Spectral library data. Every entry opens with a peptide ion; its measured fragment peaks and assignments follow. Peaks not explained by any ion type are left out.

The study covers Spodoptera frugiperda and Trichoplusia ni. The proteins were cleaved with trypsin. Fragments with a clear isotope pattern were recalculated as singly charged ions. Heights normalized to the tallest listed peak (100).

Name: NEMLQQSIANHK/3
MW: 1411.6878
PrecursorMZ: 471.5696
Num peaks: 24
129.10 16 y(1)-18
130.09 14 y(1)-17
147.11 18 y(1)
173.13 12 internal-SI-28
201.12 12 internal-SI
216.10 53 a(2)
226.08 16 b(2)-18
242.15 42 internal-LQ
244.09 55 b(2)
266.16 12 y(2)-18
284.17 19 y(2)
375.13 10 b(3)
390.21 21 y(7)-18^2
390.71 10 y(7)-17^2
398.21 15 y(3)
454.24 33 y(8)-18^2
469.25 100 y(4)
510.78 11 y(9)-18^2
519.78 13 y(9)^2
582.34 21 y(5)
669.37 76 y(6)
780.40 18 y(7)-17
797.42 21 y(7)
908.47 33 y(8)-17
Probability correct: 99%